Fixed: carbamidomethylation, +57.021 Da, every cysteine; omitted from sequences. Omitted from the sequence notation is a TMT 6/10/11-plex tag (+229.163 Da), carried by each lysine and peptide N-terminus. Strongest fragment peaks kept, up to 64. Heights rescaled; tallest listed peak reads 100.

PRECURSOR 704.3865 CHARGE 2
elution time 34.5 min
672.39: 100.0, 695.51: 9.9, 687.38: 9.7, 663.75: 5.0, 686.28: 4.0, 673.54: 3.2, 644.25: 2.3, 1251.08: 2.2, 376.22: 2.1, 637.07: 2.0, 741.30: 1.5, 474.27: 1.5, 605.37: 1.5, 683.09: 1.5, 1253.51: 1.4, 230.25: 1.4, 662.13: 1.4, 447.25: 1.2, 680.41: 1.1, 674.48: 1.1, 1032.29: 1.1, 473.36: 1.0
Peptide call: DM[+15.9949]NQNLAK - probable, 90%
Precursor mass error: -0.6 ppm; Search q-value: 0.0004; Source protein: Monofunctional C1-tetrahydrofolate synthase, mitochondrial (Mthfd1l, Q3V3R1); Protein positions: 112-119; Organism: Mus musculus; Order not fixed by the main ion series: D1-L6
Peak assignments:
695.51	parent-H2O++
376.22	y1+
447.25	y2+

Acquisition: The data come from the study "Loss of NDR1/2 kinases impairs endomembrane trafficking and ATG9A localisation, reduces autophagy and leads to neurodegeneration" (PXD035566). The sample was prepared from Mus musculus. Recorded for this sample: strain: C57BL/6J background; material: hippocampus; time: postnatal day 20; extract: total proteome (phospho-enrichment flow-through), high-pH reversed-phase fraction; tmt mix: 5 control and 5 Ndr1/2 double knockout hippocampi; fraction: high-pH fraction 4. The protease used was trypsin. Mass spectrometer Orbitrap Eclipse, fragmentation CID. Low-resolution MS/MS; allow 0.5 m/z on fragment masses.